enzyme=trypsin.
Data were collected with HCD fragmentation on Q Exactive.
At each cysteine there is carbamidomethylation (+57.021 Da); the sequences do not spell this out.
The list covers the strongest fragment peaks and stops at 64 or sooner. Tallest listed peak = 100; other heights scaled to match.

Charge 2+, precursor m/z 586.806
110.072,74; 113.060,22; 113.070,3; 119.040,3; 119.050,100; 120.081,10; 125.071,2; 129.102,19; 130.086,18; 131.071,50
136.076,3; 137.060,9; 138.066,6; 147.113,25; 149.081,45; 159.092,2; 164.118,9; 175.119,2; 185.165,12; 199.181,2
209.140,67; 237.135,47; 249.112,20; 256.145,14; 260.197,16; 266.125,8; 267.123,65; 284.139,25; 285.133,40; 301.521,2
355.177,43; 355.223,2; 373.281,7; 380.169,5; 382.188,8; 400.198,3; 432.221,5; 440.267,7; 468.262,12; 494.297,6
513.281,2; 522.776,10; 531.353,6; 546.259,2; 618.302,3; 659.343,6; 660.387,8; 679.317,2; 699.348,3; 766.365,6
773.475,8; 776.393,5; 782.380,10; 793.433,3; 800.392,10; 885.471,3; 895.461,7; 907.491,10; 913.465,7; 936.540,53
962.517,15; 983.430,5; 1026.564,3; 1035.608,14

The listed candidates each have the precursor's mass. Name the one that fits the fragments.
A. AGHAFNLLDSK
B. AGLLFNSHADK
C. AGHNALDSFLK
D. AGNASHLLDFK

C - AGHNALDSFLK. Tally of matched b and y ions: 4 for A, 2 for B, 8 for C and 2 for D.

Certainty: 99%
Ions assigned: imm H = 110.072, y1 = 147.113, y1-18 = 129.102, y1-17 = 130.086, y2 = 260.197, y8 = 907.491, y9(2+) = 522.776, imm F = 120.081, b3 = 266.125, y4 = 494.297, b4 = 380.169, b7 = 679.317